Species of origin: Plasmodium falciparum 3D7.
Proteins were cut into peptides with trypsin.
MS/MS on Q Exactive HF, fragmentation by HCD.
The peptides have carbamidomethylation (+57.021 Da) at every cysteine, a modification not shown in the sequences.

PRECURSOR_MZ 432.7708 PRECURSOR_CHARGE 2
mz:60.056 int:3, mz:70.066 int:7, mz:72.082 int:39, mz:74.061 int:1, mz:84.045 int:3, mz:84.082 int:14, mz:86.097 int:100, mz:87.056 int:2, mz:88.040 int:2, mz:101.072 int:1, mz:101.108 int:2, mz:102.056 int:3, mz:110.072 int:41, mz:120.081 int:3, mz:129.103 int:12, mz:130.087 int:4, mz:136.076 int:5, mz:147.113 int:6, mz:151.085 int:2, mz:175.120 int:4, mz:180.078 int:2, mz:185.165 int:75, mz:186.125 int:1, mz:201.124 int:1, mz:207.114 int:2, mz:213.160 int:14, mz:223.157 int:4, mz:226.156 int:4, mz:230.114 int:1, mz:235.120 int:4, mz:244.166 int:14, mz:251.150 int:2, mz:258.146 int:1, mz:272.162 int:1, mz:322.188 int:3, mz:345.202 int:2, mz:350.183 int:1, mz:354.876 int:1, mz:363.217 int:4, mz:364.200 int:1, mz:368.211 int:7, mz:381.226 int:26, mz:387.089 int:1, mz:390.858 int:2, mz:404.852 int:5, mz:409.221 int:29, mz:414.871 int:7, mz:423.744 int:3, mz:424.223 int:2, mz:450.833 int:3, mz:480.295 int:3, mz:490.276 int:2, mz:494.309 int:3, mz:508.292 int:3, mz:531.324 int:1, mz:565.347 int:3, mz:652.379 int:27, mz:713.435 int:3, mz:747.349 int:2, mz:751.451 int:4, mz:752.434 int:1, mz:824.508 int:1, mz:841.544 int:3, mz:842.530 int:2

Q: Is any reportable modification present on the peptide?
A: None.

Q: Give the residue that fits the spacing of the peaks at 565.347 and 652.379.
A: The residue mass of serine (S) is 87.032, which matches the gap of 87.032.

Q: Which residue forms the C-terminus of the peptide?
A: K = lysine.

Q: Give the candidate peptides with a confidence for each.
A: LVSALHPK 99%

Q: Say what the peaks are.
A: 86.097 [immonium L/I]; 185.165 [a2]; 110.072 [immonium H]; 72.082 [immonium V]; 409.221 [internal-SALH]; 652.379 [y6]; 381.226 [y3]; 244.166 [y2]; 84.082 [immonium K-NH3]; 213.160 [b2]; 129.103 [y1-H2O]; 70.066 [immonium P]; 147.113 [y1]; 235.120 [internal-HP]; 130.087 [y1-NH3]; 751.451 [y7]; 226.156 [y2-H2O]; 363.217 [y3-H2O]; 223.157 [internal-LH-CO]; 565.347 [y5]; 322.188 [internal-ALH]; 494.309 [y4]; 251.150 [internal-LH]; 101.108 [immonium K]; 364.200 [y3-NH3]; 258.146 [internal-VSA]; 272.162 [internal-SAL]

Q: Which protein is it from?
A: Uncharacterized protein (PF3D7_1353100, Q8IDG9), residues 176 to 183.

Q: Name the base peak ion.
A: The ion immonium L/I accounts for m/z 86.097: the immonium ion of leucine or isoleucine.

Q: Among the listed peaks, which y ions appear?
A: y1, y2, y3, y4, y5, y6 and y7.